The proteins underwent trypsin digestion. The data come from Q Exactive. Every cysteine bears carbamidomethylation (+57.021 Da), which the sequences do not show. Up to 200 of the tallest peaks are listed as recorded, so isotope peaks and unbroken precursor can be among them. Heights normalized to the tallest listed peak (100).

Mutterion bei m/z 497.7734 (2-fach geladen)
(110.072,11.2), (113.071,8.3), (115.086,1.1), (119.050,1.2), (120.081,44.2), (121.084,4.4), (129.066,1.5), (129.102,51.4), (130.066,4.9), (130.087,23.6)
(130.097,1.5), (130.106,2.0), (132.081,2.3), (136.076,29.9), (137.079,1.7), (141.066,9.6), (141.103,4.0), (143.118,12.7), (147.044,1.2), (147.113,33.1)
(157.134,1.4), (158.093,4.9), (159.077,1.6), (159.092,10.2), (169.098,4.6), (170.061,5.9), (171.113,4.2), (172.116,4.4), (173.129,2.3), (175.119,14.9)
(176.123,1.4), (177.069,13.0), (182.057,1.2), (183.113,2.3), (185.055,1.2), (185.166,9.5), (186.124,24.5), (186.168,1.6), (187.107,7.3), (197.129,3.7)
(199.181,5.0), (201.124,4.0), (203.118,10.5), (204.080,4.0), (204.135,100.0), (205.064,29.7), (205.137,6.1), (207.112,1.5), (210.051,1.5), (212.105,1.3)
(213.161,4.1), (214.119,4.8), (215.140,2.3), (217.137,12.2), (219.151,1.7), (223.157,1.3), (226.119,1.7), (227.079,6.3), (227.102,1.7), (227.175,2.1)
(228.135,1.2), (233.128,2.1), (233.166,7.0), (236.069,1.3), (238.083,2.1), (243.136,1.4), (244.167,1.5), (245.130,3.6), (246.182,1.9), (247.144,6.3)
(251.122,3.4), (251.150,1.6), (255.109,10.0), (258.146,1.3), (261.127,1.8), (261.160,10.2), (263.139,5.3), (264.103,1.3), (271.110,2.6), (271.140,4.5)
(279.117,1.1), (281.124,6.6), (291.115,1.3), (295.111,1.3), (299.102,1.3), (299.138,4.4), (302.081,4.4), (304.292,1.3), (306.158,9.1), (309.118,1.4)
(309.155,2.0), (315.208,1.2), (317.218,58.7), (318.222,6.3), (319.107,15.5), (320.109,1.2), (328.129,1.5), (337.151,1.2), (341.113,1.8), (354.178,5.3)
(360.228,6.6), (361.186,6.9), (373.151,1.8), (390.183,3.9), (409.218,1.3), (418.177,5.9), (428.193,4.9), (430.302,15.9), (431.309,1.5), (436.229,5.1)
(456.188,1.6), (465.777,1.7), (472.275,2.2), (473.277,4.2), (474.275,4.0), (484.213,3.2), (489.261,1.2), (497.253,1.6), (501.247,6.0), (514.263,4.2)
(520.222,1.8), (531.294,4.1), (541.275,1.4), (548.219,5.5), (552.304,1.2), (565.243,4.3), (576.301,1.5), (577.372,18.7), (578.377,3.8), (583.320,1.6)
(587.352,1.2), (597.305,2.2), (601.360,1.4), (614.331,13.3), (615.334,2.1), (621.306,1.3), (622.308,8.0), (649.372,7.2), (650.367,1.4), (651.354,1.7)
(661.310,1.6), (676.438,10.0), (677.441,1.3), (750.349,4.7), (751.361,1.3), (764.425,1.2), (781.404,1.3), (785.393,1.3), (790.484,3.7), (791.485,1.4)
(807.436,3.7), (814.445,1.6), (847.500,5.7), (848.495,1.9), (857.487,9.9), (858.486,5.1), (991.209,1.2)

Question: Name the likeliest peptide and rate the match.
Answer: M(+15.99)GNVFIIGK (0.99)

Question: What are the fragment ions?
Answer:
| m/z | ion |
|---|---|
| 204.135 | y2 |
| 317.218 | y3 |
| 129.102 | y1-H2O |
| 120.081 | immonium F |
| 147.113 | y1 |
| 205.064 | b2 |
| 186.124 | y2-H2O |
| 130.087 | y1-NH3 |
| 577.372 | y5 |
| 430.302 | y4 |
| 319.107 | b3 |
| 614.331 | b6-CH4SO |
| 177.069 | a2 |
| 143.118 | internal IG-CO |
| 261.160 | internal FI |
| 676.438 | y6 |
| 255.109 | b3-CH4SO |
| 141.066 | b2-CH4SO |
| 187.107 | y2-NH3 |
| 233.166 | internal FI-CO |
| 361.186 | internal NVF |
| 360.228 | internal VFI |
| 318.222 | y3+i |
| 247.144 | internal VF |
| 205.137 | y2+i |
| 501.247 | b5-CH4SO |
| 418.177 | b4 |
| 847.500 | y8 |
| 548.219 | b5-NH3 |
| 354.178 | b4-CH4SO |
| 199.181 | internal II-CO |
| 214.119 | internal NV |
| 271.140 | internal GNV |
| 302.081 | b3-NH3 |
| 121.084 | immonium F+i |
| 565.243 | b5 |
| 171.113 | internal IG |
| 390.183 | a4 |
| 578.377 | y5+i |
| 790.484 | y7 |
| 615.334 | b6-CH4SO+i |
| 227.175 | internal II |
| 219.151 | internal VF-CO |
| 465.777 | precursor-CH4SO²⁺ |
| 431.309 | y4+i |
| 791.485 | y7+i |
| 291.115 | a3 |
| 677.441 | y6+i |
| 320.109 | b3+i |
| 489.261 | precursor-NH3²⁺ |

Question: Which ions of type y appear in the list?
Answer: y1, y2, y3, y4, y5, y6, y7 and y8.

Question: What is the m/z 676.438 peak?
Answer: The m/z 676.438 peak is y6, meaning the last 6 residues (VFIIGK), charge 1+.

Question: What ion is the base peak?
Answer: What appears at m/z 204.135 is y2, namely the last 2 residues (GK), charge 1+.

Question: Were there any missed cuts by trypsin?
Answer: None present.